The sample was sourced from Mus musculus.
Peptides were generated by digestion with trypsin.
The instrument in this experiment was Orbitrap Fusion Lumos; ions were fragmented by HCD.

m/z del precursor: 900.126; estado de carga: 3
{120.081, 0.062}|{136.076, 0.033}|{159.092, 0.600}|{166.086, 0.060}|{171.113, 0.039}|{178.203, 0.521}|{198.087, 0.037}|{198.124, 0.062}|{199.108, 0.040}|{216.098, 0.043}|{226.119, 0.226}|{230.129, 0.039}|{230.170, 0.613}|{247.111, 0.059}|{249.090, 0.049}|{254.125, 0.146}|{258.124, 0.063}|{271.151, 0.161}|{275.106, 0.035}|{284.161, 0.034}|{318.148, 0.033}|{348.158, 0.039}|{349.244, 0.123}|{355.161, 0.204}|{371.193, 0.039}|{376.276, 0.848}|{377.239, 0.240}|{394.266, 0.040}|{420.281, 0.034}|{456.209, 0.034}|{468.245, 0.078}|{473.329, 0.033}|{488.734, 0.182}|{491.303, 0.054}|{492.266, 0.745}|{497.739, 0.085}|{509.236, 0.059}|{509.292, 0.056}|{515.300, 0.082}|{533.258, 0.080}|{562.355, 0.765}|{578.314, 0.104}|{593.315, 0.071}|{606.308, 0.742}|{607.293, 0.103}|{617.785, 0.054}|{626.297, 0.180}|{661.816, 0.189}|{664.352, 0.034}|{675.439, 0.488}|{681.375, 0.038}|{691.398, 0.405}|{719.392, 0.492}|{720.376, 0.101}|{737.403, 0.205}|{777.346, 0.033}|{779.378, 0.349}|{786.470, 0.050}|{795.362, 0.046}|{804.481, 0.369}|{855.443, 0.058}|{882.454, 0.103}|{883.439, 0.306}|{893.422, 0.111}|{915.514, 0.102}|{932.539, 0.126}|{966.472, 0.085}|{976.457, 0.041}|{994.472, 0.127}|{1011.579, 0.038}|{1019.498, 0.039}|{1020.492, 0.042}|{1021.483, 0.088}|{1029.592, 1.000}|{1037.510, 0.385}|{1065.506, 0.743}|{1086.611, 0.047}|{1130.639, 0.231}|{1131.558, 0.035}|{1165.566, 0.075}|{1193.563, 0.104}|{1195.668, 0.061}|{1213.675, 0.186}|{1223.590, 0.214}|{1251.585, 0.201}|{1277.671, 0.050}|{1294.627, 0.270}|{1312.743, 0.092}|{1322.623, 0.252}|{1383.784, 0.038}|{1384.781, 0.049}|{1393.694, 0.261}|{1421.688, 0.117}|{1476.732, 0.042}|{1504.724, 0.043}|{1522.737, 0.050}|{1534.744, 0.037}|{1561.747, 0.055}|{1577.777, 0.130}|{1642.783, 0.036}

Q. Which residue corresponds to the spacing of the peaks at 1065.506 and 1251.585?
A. They sit 186.079 apart, and that matches tryptophan (W) (residue mass 186.079).

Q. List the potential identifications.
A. NRPPGAADNTAWAVM[+15.9949]TPQELWK[+229.1629], near certain, 99%

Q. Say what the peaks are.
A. y6+ (1029.592); y1+ (376.276); y2+ (562.355); b11+ (1065.506); intact tag (230.170); imm. W (159.092); y3+ (675.439); a11+ (1037.510); y4+ (804.481); b8+ (779.378); a13+ (1294.627); a14+ (1393.694); b13+ (1322.623); y7+ (1130.639); PQ internal (226.119); a12+ (1223.590); PQE internal (355.161); b12+ (1251.585); b13++ (661.816); y8-CH4SO+ (1213.675); b10-H2O++ (488.734); b12++ (626.297); b2+ (271.151); b2-NH3+ (254.125); b10+ (994.472); y5+ (932.539); b14+ (1421.688); b9+ (893.422); y5-NH3+ (915.514); y9-CH4SO+ (1312.743); a10+ (966.472); b10++ (497.739); y6++ (515.300); b11++ (533.258); PQEL internal (468.245); b6+ (593.315); AW internal (258.124); PQ-CO internal (198.124); PPGAAD internal (509.236); VM[+15.9949] internal (247.111); b12-NH3++ (617.785); y4-H2O+ (786.470); y8+ (1277.671); y10-CH4SO+ iso1 (1384.781); M[+15.9949]T internal (249.090); NT internal (216.098); b15-CH4SO+ (1504.724); b10-H2O+ (976.457); TP internal (199.108); AV internal (171.113); QEL internal (371.193); VM[+15.9949]T internal (348.158); AW-CO internal (230.129); y6-H2O+ (1011.579); y10-CH4SO+ (1383.784); NT-H2O internal (198.087); b7+ (664.352); TPQE internal (456.209); AVM[+15.9949] internal (318.148)

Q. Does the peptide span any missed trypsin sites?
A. It has none.

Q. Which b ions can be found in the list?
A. b2, b6, b7, b8, b9, b10, b11, b12, b13 and b14.